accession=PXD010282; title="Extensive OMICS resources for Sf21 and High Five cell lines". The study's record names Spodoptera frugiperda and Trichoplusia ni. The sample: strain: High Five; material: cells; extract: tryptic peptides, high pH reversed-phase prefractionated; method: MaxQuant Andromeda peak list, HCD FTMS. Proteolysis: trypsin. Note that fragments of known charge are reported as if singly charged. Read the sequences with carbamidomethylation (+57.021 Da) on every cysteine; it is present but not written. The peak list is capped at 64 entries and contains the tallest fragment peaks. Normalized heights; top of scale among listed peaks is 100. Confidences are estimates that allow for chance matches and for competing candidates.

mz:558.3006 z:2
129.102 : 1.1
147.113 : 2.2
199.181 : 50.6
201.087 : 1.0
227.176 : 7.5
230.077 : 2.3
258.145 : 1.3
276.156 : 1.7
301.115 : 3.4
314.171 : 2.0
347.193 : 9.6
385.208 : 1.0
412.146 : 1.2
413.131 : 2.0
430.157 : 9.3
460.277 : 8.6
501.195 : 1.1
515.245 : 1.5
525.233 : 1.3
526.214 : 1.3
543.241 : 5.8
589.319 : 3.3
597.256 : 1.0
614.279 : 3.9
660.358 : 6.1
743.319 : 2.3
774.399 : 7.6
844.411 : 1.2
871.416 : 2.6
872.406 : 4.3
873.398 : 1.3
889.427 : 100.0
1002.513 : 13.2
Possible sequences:
1) DNLEALIAEK (strong, 90%)
Modified residues: none | Molecular formula: C48H82N12O18 | Precursor error: -0.3 ppm | Share of listed intensity explained: 14% | Backbone bonds with an ion: 6 of 9 | Measured neutral mass: 1114.587 Da | Order taken from the database: D1-N2, L3-A5
Annotation: 347.193 = y3, 460.277 = y4, 543.241 = b5, 230.077 = b2, 147.113 = y1, 276.156 = y2, 515.245 = a5, 526.214 = b5-NH3, 525.233 = b5-H2O, 258.145 = y2-H2O, 129.102 = y1-H2O